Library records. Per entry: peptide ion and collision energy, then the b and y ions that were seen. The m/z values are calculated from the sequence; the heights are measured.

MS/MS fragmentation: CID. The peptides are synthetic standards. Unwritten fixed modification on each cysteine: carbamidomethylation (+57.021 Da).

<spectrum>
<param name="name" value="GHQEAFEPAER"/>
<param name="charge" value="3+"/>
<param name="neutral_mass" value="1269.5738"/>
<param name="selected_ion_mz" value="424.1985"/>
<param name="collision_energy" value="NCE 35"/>
<productMz>175.119 188.103 195.088 226.598 236.629 262.117 301.151 304.162 323.146 335.651 375.199 400.172 410.203 448.698 452.189 472.251 484.217 523.226 548.738 601.294 607.283 670.294 748.362 799.337 819.400</productMz>
<y>1.76 0.05 0.30 0.11 49.93 2.80 4.75 1.91 0.59 13.90 9.53 100.00 0.56 2.01 0.78 67.97 1.56 6.31 0.38 6.68 0.40 6.52 1.23 18.44 0.01</y>
<ion>"y1" "y3²⁺" "b2" "b4²⁺" "y4²⁺" "b5²⁺" "y5²⁺" "y2" "b3" "b6²⁺" "y3" "b7²⁺" "y7²⁺" "b8²⁺" "b4" "y4" "b9²⁺" "b5" "b10²⁺" "y5" "y10²⁺" "b6" "y6" "b7" "y7"</ion>
</spectrum>

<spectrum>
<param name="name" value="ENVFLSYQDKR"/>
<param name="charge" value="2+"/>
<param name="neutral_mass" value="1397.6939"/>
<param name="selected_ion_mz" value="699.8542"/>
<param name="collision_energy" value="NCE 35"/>
<productMz>244.093 303.214 343.161 398.701 418.241 455.243 490.230 528.777 546.299 578.311 603.314 612.798 635.333 709.363 796.395 853.409 909.479 981.468 1056.547 1096.495 1155.616 1224.589</productMz>
<y>10.52 61.08 12.34 1.35 6.81 4.76 7.53 18.92 13.18 15.38 10.31 0.34 19.36 21.00 100.00 5.41 57.81 1.40 59.77 26.76 6.23 1.88</y>
<ion>"b2" "y2" "b3" "y6²⁺" "y3" "y7²⁺" "b4" "y8²⁺" "y4" "y9²⁺" "b5" "b10²⁺" "y10²⁺" "y5" "y6" "b7" "y7" "b8" "y8" "b9" "y9" "b10"</ion>
</spectrum>

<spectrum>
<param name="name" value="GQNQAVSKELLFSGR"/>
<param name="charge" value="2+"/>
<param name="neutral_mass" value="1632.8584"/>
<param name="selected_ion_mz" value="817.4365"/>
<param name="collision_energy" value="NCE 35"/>
<productMz>232.140 300.130 319.172 407.214 411.229 428.189 466.241 475.277 499.226 528.278 568.327 579.325 598.294 603.846 658.354 667.875 685.326 692.409 701.870 724.896 730.381 788.926 813.421 821.452 942.464 949.547 1036.579 1055.548 1135.647 1168.632 1206.684 1315.700 1334.743 1402.733 1448.786 1459.754</productMz>
<y>0.45 2.98 10.85 1.08 3.71 2.59 29.61 2.40 5.90 0.76 3.52 24.29 9.22 1.76 5.62 6.81 3.73 32.25 0.50 45.80 1.32 3.74 0.07 6.38 10.71 23.44 100.00 8.58 52.49 10.59 30.64 8.40 5.16 2.12 4.63 1.12</y>
<ion>"y2" "b3" "y3" "b8²⁺" "y7²⁺" "b4" "y4" "y8²⁺" "b5" "b10²⁺" "y10²⁺" "y5" "b6" "y11²⁺" "b12²⁺" "y12²⁺" "b7" "y6" "b13²⁺" "y13²⁺" "b14²⁺" "y14²⁺" "b8" "y7" "b9" "y8" "y9" "b10" "y10" "b11" "y11" "b12" "y12" "b13" "y13" "b14"</ion>
</spectrum>

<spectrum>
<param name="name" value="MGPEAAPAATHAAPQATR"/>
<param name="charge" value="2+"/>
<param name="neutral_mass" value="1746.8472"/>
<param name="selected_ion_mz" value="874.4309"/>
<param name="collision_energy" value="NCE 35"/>
<productMz>286.122 347.204 415.165 475.262 476.752 486.202 512.270 547.789 553.258 557.239 572.315 596.315 631.834 643.352 654.292 667.352 701.333 714.389 725.329 731.873 780.400 787.375 796.366 808.911 851.448 897.413 952.496 1023.533 1034.472 1094.570 1105.510 1176.547 1191.623 1262.660 1333.697 1401.658 1462.740 1472.695 1573.743 1616.814</productMz>
<y>0.38 0.69 1.29 0.58 0.28 1.72 2.59 0.29 0.09 10.55 20.92 7.73 5.69 11.17 1.26 5.99 0.59 8.51 1.79 0.12 11.25 0.50 4.35 2.99 10.13 1.77 12.17 4.82 4.44 3.60 9.85 21.62 100.00 15.92 4.83 1.09 0.37 0.91 0.64 0.19</y>
<ion>"b3" "y3" "b4" "y4" "y9²⁺" "b5" "y10²⁺" "y11²⁺" "b12²⁺" "b6" "y5" "y12²⁺" "y13²⁺" "y6" "b7" "y14²⁺" "b15²⁺" "y7" "b8" "y15²⁺" "y16²⁺" "b17²⁺" "b9" "y17²⁺" "y8" "b10" "y9" "y10" "b11" "y11" "b12" "b13" "y12" "y13" "y14" "b15" "y15" "b16" "b17" "y17"</ion>
</spectrum>